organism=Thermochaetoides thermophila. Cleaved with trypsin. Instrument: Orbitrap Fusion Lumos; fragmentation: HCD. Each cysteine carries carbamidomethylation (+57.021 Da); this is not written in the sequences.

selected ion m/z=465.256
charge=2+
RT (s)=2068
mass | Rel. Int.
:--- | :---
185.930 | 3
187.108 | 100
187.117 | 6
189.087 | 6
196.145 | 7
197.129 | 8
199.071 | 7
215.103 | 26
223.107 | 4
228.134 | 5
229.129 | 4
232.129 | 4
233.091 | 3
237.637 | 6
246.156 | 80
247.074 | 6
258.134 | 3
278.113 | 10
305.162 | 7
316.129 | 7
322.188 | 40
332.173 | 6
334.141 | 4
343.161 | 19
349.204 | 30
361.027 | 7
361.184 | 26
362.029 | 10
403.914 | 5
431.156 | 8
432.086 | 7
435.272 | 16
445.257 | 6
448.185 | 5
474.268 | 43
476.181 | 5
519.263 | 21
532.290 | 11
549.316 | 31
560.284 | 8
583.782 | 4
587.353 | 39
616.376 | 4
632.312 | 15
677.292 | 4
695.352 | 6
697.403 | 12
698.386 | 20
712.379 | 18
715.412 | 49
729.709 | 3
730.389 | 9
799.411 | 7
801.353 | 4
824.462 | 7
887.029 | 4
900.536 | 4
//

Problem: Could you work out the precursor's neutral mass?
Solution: 928.497 Da, i.e. (m/z − 1.00728) × 2.

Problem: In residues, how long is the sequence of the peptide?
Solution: Peptide length = 8 residues.

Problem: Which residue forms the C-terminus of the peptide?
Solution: R (arginine).

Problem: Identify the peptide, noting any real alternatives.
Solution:
* DVQILDAR (secure)

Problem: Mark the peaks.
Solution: a2 = 187.11, b2 = 215.10, internal VQ = 228.13, y2-NH3 = 229.13, y4(2+) = 237.64, y2 = 246.16, b3 = 343.16, y6-H2O(2+) = 349.20, y3 = 361.18, y4 = 474.27, y5 = 587.35, y6-H2O = 697.40, y6-NH3 = 698.39, y6 = 715.41

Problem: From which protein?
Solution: Thiosulfate sulfurtransferase-like protein (CTHT_0048050, G0SAW7, Chaetomium thermophilum), residues 229 to 236.

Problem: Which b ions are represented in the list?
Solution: b2 and b3.

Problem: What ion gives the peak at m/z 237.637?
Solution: Ion y4(2+) is the peak at m/z 237.637: the last 4 residues (LDAR), charge 2+.

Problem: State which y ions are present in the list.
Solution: y2, y3, y4, y5 and y6.